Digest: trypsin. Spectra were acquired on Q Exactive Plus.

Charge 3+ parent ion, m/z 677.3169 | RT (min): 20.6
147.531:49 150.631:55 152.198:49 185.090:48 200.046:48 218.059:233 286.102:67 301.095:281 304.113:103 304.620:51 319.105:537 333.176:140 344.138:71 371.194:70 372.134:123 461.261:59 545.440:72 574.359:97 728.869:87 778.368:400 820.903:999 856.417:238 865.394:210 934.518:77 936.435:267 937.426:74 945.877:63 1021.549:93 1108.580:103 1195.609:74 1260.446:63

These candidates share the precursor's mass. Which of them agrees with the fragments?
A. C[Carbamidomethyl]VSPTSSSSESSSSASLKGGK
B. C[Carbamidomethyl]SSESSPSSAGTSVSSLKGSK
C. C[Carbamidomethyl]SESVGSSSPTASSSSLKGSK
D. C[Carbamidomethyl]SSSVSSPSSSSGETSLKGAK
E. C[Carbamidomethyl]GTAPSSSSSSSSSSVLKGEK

The peptide is C[Carbamidomethyl]GTAPSSSSSSSSSSVLKGEK (E).

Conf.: confident
Peak annotations:
185.090  internal PS
200.046  b2-H2O+
218.059  b2+
301.095  b3-H2O+
319.105  b3+
333.176  y3+
372.134  b4-H2O+
574.359  y5+
820.903  y17++
856.417  y18++
934.518  y9+
1021.549  y10+
1108.580  y11+
1195.609  y12+